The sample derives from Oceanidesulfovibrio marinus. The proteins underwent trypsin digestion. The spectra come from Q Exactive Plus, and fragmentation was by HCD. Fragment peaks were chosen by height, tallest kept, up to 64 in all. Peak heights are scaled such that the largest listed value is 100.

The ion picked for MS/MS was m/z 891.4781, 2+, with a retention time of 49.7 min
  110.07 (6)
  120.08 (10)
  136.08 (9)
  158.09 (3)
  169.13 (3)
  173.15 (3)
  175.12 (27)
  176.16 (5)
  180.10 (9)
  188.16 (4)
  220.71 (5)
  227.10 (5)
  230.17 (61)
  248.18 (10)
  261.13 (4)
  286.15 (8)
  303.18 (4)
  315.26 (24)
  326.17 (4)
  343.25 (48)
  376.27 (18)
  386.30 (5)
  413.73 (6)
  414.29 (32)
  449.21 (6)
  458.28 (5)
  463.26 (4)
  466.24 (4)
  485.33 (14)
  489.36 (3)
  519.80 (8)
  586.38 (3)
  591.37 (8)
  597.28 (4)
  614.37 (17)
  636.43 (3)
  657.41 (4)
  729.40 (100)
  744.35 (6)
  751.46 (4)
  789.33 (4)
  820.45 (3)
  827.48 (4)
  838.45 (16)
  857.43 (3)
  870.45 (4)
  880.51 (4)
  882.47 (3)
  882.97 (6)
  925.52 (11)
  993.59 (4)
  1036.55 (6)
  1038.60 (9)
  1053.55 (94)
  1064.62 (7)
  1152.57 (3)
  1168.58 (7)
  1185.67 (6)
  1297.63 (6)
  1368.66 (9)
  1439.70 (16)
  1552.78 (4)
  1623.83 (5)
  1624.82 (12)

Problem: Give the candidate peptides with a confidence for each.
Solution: {"[TMT6plex]-LAAEDPVIFMYQR": "secure, 99%"}

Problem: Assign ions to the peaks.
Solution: 175.12 = y1 | 303.18 = y2 | 466.24 = y3 | 597.28 = y4 | 744.35 = y5 | 857.43 = y6 | 1053.55 = y8 | 1168.58 = y9 | 1297.63 = y10 | 1368.66 = y11 | 1439.70 = y12 | 343.25 = b1 | 414.29 = b2 | 485.33 = b3 | 614.37 = b4 | 729.40 = b5 | 925.52 = b7 | 1038.60 = b8 | 1185.67 = b9 | 158.09 = y1-NH3 | 286.15 = y2-NH3 | 449.21 = y3-NH3 | 315.26 = a1 | 386.30 = a2 | 586.38 = a4 | 882.47 = precursor-H2O 2+ | 882.97 = precursor-NH3 2+ | 120.08 = Imm-F | 136.08 = Imm-Y | 230.17 = intact tag